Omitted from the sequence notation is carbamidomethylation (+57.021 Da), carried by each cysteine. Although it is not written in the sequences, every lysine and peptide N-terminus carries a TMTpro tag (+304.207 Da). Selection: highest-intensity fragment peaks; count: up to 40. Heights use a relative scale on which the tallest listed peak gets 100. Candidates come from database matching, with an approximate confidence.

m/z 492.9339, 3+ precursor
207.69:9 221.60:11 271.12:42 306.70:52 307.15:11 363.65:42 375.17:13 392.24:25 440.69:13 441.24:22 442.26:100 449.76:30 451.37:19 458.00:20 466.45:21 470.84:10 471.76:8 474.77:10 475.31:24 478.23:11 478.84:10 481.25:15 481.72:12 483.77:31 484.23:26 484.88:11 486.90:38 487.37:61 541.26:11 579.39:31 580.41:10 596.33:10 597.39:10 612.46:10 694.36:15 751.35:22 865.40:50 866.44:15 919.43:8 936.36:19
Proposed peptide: HVANGDGFVTR
Confidence in the match: 99%
Not ruled out: none found
PTMs: only the fixed ones
Chemical formula: C58[13C]7H102N18[15N]2O19
Calculated monoisotopic mass: 1475.7806 Da
Precursor error: -0.5 ppm
Backbone bonds with an ion: 8 of 10
Order not shown by the fragments: V9-R11
Identified fragments:
207.69 9 ?
221.60 11 b1(2+)
271.12 42 b2(2+)
306.70 52 b3(2+)
307.15 11 ?
363.65 42 b4(2+)
375.17 13 y3
392.24 25 b5(2+)
440.69 13 b6-18(2+)
441.24 22 ?
442.26 100 b1
449.76 30 b6(2+)
451.37 19 ?
458.00 20 ?
466.45 21 ?
470.84 10 ?
471.76 8 ?
474.77 10 ?
475.31 24 ?
478.23 11 b7(2+)
478.84 10 ?
481.25 15 ?
481.72 12 ?
483.77 31 ?
484.23 26 ?
484.88 11 ?
486.90 38 parent-18(3+)
487.37 61 ?
541.26 11 b2
579.39 31 y5
580.41 10 y5 13C
596.33 10 ?
597.39 10 ?
612.46 10 b3
694.36 15 y6
751.35 22 y7
865.40 50 y8
866.44 15 y8 13C
919.43 8 y9-17
936.36 19 y9

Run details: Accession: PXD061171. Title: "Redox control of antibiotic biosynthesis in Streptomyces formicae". Sampled organism(s): Streptomyces formicae. The digesting enzyme was trypsin. Note that the data were acquired on Orbitrap Eclipse with CID fragmentation. Fragment tolerance: 0.5 m/z.